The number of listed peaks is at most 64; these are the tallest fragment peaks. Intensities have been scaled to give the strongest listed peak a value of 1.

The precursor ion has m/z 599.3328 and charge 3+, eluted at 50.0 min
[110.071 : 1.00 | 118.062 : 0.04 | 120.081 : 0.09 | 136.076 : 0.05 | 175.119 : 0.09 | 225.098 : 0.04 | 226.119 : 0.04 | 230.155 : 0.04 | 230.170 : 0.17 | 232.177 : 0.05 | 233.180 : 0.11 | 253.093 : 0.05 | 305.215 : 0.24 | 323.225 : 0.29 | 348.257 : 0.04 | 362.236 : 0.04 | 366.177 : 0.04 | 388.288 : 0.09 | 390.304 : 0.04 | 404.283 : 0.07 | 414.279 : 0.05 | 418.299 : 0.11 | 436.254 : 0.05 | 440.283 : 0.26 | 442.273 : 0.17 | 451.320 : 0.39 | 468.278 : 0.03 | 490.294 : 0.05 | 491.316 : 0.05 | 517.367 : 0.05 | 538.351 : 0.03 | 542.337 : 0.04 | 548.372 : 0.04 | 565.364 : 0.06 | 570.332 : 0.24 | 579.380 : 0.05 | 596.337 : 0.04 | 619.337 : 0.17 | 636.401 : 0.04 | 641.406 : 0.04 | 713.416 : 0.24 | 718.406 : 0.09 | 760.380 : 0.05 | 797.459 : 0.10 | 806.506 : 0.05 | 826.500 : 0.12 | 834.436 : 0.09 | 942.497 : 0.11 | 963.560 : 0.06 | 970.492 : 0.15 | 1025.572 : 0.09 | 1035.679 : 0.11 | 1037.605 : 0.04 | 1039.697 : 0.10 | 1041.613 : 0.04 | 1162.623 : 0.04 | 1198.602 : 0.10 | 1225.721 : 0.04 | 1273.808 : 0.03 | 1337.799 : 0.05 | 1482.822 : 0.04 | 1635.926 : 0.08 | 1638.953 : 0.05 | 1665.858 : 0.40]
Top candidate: [+304.2071]-GQEVDHLDFK[+304.2071] [very strong, 99%]
Modified residues: a TMTpro tag on the N-terminus and a TMTpro tag on K10
Precursor error: +0.2 ppm
Explained intensity: 42%
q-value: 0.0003
Source protein: Ras-specific guanine nucleotide-releasing factor 1 (Rasgrf1, P28818)
Residues: 538-547
Precursor neutral mass: 1794.977 Da
Stretches of unproven order: none
Fragment ions: 110.071 -> immonium H | 120.081 -> immonium F | 305.215 -> whole tag | 362.236 -> b1 | 366.177 -> int DHL | 451.320 -> y1 | 490.294 -> b2 | 619.337 -> b3 | 713.416 -> y3 | 718.406 -> b4 | 826.500 -> y4 | 942.497 -> a6 | 963.560 -> y5 | 970.492 -> b6 | 1198.602 -> b8

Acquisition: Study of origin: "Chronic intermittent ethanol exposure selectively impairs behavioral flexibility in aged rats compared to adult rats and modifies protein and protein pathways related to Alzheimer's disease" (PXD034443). Sampled organism(s): Rattus norvegicus. The sample: material: hippocampus; time: aged (70 weeks old at start); tmt mix: ethanol gavage and water gavage rats; fraction: 18. Digestion: trypsin. The data come from Q Exactive HF.